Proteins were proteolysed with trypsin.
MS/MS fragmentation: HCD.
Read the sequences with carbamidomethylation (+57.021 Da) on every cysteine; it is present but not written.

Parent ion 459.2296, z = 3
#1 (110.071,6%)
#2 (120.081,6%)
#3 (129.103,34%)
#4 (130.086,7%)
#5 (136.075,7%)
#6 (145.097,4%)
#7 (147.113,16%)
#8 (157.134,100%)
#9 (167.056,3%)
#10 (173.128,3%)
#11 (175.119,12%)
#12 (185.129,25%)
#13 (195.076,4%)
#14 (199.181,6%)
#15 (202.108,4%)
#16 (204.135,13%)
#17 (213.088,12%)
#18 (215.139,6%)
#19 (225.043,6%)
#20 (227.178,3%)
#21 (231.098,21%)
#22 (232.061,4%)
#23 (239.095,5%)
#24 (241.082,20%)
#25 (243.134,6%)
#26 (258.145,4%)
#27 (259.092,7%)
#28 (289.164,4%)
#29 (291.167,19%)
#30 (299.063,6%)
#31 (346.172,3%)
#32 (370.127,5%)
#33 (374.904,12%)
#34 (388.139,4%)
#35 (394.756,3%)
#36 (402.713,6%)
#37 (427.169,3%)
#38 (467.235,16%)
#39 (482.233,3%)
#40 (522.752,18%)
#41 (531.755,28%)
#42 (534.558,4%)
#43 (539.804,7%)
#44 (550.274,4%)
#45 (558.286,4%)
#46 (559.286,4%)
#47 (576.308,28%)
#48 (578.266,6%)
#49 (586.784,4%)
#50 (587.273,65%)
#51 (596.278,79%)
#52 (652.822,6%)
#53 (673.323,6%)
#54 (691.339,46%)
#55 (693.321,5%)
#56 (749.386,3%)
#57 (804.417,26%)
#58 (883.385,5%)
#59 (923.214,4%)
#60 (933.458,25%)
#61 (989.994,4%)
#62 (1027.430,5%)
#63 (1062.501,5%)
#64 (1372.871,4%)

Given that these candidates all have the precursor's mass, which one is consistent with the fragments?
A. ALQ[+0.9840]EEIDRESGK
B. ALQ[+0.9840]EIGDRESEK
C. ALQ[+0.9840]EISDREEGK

Pick A, ALQ[+0.9840]EEIDRESGK. b and y ion matches: 16 for A, 8 for B and 10 for C.

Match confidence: near certain
Ions assigned:
m/z 147.113: y1 +K
m/z 204.135: y2 +G
m/z 291.167: y3 +S
m/z 576.308: y5 +RE
m/z 691.339: y6 +D
m/z 346.172: y6²⁺
m/z 804.417: y7 +I
m/z 402.713: y7²⁺
m/z 933.458: y8 +E
m/z 467.235: y8²⁺
m/z 1062.501: y9 +E
m/z 531.755: y9²⁺
m/z 596.278: y10²⁺ +Q[+0.9840]
m/z 652.822: y11²⁺ +L
m/z 185.129: b2 +AL
m/z 586.784: b10²⁺
m/z 129.103: y1-H2O
m/z 130.086: y1-NH3
m/z 559.286: y5-NH3
m/z 673.323: y6-H2O
m/z 522.752: y9-H2O²⁺
m/z 587.273: y10-H2O²⁺
m/z 578.266: b10-NH3²⁺
m/z 157.134: a2
m/z 215.139: internal LQ[+0.9840]-CO
m/z 231.098: internal Q[+0.9840]E-CO
m/z 241.082: internal Q[+0.9840]E-H2O
m/z 243.134: internal LQ[+0.9840]
m/z 259.092: internal Q[+0.9840]E